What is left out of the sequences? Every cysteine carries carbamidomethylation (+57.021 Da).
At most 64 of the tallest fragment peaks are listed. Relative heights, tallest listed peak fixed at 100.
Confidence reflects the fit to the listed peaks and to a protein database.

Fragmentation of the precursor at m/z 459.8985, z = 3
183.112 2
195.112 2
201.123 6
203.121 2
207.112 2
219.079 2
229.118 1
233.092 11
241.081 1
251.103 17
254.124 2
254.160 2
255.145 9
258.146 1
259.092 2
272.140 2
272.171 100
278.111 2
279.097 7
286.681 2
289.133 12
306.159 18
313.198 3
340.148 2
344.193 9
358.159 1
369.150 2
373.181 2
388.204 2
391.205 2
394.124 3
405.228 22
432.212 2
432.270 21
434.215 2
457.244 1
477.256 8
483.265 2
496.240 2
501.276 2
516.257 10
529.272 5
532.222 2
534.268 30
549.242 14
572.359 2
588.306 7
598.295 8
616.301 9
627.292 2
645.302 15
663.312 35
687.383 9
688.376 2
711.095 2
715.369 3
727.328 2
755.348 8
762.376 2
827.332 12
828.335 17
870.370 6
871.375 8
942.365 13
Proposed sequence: DKRESVEEVMR [firm]
Modified residues: none; Formula: C55H96N18O21S; Monoisotopic mass: 1376.6718 Da; Bonds covered: 6 of 10; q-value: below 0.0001; Organism: Leishmania mexicana; Precursor neutral mass: 1376.674 Da; Order taken from the database: D1-E4, M10-R11
Ion assignments: 663.312 (y5) | 534.268 (y4) | 405.228 (y3) | 306.159 (y2) | 645.302 (y5-H2O) | 289.133 (y2-NH3) | 516.257 (y4-H2O) | 616.301 (b5) | 598.295 (b5-H2O) | 588.306 (a5) | 529.272 (b4) | 715.369 (b6) | 340.148 (VEE-H2O internal) | 501.276 (a4) | 762.376 (y6) | 388.204 (y3-NH3) | 373.181 (y6-NH3++) | 203.121 (y3++) | 358.159 (VEE internal)

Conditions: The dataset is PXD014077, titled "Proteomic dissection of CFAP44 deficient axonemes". Origin (species): Leishmania mexicana MHOM/GT/2001/U1103. The proteins underwent trypsin digestion. Instrument used: Q Exactive. Fragmentation used: HCD.